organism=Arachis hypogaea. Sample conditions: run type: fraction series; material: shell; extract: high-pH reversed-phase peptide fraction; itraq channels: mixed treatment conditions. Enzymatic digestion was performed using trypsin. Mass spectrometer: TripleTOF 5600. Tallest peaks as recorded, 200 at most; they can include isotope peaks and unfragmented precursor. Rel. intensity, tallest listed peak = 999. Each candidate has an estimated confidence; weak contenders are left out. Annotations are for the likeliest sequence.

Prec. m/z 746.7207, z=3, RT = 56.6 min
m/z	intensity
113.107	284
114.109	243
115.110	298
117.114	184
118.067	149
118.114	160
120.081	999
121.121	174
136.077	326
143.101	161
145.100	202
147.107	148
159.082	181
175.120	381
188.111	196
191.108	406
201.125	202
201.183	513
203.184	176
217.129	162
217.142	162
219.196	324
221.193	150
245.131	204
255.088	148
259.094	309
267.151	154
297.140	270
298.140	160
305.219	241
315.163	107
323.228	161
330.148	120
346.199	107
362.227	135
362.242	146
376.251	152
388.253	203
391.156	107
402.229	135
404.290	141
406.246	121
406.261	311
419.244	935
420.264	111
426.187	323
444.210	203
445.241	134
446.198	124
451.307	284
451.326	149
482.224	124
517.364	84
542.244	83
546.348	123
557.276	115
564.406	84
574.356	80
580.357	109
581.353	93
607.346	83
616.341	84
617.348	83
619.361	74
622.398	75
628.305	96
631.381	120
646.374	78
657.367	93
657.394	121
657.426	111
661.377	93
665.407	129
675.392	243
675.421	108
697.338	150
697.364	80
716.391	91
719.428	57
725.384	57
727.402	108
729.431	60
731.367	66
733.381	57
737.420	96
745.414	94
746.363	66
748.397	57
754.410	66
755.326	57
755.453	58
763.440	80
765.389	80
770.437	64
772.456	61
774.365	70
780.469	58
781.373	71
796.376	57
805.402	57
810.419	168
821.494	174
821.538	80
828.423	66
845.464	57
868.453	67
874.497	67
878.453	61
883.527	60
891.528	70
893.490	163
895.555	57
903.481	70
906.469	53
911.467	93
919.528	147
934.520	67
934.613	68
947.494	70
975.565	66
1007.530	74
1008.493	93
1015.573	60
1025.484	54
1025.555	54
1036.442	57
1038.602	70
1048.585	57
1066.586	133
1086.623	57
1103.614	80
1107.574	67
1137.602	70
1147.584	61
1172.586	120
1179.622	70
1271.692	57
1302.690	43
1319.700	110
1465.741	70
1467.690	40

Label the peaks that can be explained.
175.120  y1 +R
419.244  y3 +PF
697.338  y5 +YD
810.419  y6 +L
911.467  y7 +T
1172.586  y9 +FN
406.261  b1 +[iTRAQ8plex]-T
574.356  b3 +PA
675.392  b4 +T
772.456  b5 +P
919.528  b6 +F
1066.586  b7 +F
1008.493  y8-NH3
657.394  b4-H2O
1048.585  b7-H2O
891.528  a6
1038.602  a7
136.077  Y immonium
113.107  reporter ion
114.109  reporter ion
115.110  reporter ion
117.114  reporter ion
118.114  reporter ion
121.121  reporter ion

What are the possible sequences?
[iTRAQ8plex]-TPATPFFFNTLYDPFR
Estimated confidence: 0.99

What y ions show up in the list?
y1, y3, y5, y6, y7 and y9.